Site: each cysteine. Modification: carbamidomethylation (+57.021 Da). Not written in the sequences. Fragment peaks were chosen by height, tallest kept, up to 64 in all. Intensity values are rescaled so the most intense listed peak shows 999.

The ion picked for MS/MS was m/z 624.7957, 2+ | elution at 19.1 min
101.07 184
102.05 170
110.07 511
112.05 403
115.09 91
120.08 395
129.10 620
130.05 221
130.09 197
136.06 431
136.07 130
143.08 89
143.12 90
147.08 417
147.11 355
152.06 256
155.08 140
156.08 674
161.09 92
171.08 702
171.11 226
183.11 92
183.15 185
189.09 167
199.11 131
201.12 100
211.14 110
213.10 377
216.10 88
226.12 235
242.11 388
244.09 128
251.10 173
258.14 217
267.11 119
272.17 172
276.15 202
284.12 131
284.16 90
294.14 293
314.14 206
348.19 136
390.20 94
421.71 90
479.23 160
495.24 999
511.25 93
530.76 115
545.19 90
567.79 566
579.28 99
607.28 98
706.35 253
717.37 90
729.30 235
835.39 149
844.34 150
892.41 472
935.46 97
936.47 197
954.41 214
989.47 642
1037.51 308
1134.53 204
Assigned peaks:
  147.11 y1
  348.19 y3
  479.23 y4
  706.35 y7
  835.39 y8
  892.41 y9
  989.47 y10
  495.24 y10++
  530.76 y11++
  189.09 b2
  129.10 y1-H2O
  130.09 y1-NH3
  171.08 b2-H2O
  242.11 b3-H2O
  161.09 a2
  226.12 int APG
  244.09 int GEG
  284.12 int PGE
  511.25 int PGEGGI
  102.05 Imm-E
Assignment: STAPGEGGIMSNK - confident, 99%
Mods: none
Molecular formula: C50H85N15O20S
Calculated monoisotopic mass: 1247.5816 Da
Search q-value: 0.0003
Measured neutral mass: 1247.577 Da
Peptide ends: one end was not made by the enzyme
Residues the ladder does not order: S1-T2, G7-I9, S11-N12

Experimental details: Organism(s): Actinia fragacea. Recorded for this sample: extract: SDT buffer protein extract, trypsin digest. Cleavage enzyme: trypsin. Instrument: Q Exactive HF, HCD.